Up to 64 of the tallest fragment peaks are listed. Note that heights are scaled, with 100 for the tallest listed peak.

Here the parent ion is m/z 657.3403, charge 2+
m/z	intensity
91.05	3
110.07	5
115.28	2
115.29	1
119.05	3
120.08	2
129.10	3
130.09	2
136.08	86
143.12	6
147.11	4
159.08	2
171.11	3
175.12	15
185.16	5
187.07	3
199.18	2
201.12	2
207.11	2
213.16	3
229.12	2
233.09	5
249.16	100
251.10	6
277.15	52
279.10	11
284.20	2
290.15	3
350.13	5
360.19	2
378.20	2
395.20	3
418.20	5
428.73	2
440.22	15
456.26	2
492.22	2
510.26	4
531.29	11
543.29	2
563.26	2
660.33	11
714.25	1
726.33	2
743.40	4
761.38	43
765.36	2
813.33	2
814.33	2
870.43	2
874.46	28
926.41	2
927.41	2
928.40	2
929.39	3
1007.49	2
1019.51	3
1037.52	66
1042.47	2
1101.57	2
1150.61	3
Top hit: YIYLTELQDR (99%)
PTMs: none
Calculated monoisotopic mass: 1312.6663 Da
Explained intensity: 79%
Backbone bonds with an ion: 9 of 9
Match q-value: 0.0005
From protein: Malic enzyme (PSYICH_LOCUS2611, A0A9P0CCI7)
Measured neutral mass: 1312.666 Da
Order taken from the database: none
Labelled peaks: 136.08 immonium Y | 175.12 y1 | 249.16 a2 | 277.15 b2 | 290.15 y2 | 360.19 internal-YLT-H2O | 378.20 internal-YLT | 418.20 y3 | 428.73 y7-H2O^2+ | 440.22 b3 | 510.26 y8-H2O^2+ | 531.29 y4 | 660.33 y5 | 761.38 y6 | 874.46 y7 | 1019.51 y8-H2O | 1037.52 y8 | 1150.61 y9

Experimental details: Taxonomy: Psylliodes chrysocephalus. Sample details: material: whole body, adult females (pool of 4). Proteolysis: trypsin. Acquisition details: instrument Q Exactive, fragmentation HCD.